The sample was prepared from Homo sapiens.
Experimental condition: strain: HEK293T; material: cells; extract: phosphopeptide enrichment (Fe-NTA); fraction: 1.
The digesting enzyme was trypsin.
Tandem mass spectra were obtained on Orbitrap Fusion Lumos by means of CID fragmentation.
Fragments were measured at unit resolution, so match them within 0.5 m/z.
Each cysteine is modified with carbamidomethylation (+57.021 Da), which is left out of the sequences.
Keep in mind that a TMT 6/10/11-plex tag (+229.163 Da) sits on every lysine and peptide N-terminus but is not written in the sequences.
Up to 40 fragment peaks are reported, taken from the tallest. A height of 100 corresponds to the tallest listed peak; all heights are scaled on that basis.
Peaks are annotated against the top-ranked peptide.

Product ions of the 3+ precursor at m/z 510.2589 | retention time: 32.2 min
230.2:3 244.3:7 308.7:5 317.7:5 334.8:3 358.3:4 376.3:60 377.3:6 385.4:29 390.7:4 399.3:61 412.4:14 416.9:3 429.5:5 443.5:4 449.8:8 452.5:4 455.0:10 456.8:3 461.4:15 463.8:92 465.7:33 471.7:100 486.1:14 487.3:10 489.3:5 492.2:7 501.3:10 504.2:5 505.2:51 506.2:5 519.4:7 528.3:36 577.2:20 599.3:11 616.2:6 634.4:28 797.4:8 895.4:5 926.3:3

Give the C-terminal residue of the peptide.
It is lysine (K).

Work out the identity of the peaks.
| m/z | ion |
|---|---|
| 376.3 | y1 |
| 505.2 | y2 |
| 634.4 | y3 |
| 317.7 | y3^2 |
| 465.7 | y5^2 |
| 486.1 | b2 |
| 599.3 | b3 |
| 895.4 | b5 |
| 616.2 | y3-18 |
| 416.9 | y5-98^2 |
| 334.8 | b4-98^2 |
| 797.4 | b5-98 |
| 399.3 | b5-98^2 |
| 926.3 | b6-98 |
| 463.8 | b6-98^2 |
| 528.3 | b7-98^2 |
| 577.2 | b7^2 or y7-18^2 |
| 377.3 | y1 isotope |
| 506.2 | y2 isotope |

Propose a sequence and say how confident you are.
QQLS(+79.97)EEEK
Reliability: almost certain

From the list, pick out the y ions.
y1, y2, y3 and y5.

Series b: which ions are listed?
b2, b3 and b5.